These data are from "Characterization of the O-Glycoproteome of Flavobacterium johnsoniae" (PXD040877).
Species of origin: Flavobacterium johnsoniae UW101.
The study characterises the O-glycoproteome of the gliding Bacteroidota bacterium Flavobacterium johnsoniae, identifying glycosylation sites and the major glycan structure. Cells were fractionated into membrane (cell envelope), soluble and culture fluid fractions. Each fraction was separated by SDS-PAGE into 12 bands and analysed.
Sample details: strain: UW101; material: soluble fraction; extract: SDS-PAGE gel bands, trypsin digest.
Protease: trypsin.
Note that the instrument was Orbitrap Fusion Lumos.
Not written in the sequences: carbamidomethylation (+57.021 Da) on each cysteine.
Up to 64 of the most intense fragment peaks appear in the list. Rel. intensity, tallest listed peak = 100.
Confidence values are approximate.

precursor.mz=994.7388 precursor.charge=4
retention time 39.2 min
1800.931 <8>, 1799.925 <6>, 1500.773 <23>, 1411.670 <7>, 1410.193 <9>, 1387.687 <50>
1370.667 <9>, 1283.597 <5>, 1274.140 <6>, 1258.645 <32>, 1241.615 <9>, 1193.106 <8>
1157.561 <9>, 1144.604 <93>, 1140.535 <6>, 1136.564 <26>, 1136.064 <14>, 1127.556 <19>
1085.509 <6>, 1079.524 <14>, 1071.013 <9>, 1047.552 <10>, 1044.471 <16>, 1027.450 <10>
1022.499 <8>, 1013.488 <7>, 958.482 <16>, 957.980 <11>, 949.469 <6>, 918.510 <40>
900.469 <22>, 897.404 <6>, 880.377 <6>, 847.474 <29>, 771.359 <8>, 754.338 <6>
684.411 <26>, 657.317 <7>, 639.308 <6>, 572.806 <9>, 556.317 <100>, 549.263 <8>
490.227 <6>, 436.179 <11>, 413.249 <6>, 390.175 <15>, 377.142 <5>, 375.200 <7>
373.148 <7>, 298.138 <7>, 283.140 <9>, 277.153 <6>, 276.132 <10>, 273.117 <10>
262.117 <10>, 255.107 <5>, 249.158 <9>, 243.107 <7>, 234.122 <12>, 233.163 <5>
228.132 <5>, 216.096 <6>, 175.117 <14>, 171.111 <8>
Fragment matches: b2 at 171.111, y1 at 175.117, int SQ at 216.096, int LN at 228.132, int NF-CO at 234.122, int QN at 243.107, int YI-CO at 249.158, int GSQ-H2O at 255.107, int NF at 262.117, int GSQ at 273.117, int FQ at 276.132, int YI at 277.153, int PNA at 283.140, int PEA at 298.138, int NFI at 375.200, int FQN at 390.175, int GNKI at 413.249, int GSQY at 436.179, b5-H2O at 490.227, y5 at 556.317, y10 2+ at 572.806, y6 at 684.411, y7 at 847.474, b8-NH3 at 880.377, b8 at 897.404, y16 2+ at 900.469, y8 at 918.510, y17-NH3 2+ at 949.469, y17 2+ at 957.980, y17 2+ M+1 at 958.482, y18-H2O 2+ at 1013.488, y18 2+ at 1022.499, b9-NH3 at 1027.450, b9 at 1044.471, y9 at 1047.552, y19-NH3 2+ at 1071.013, y19 2+ at 1079.524, y20-NH3 2+ at 1127.556, y20 2+ at 1136.064, y20 2+ M+1 at 1136.564, b10-NH3 at 1140.535, y10 at 1144.604, b10 at 1157.561, y11-NH3 at 1241.615, y11 at 1258.645, y22 2+ at 1274.140, b12-H2O at 1283.597, y12-NH3 at 1370.667, y12 at 1387.687, y25 2+ at 1410.193, y13 at 1500.773, y16 at 1799.925, y16 M+1 at 1800.931
Call: IGSSYFQNFIGSQYILNEN(deam)GNKIENPEAYKPNAVR, confident
Chemical formula: C178H267N47O57; Theoretical neutral mass: 3974.9439 Da; Error: -4.5 ppm; Cleavages seen: 20 of 34; Species: Flavobacterium johnsoniae; Neutral mass: 3974.926 Da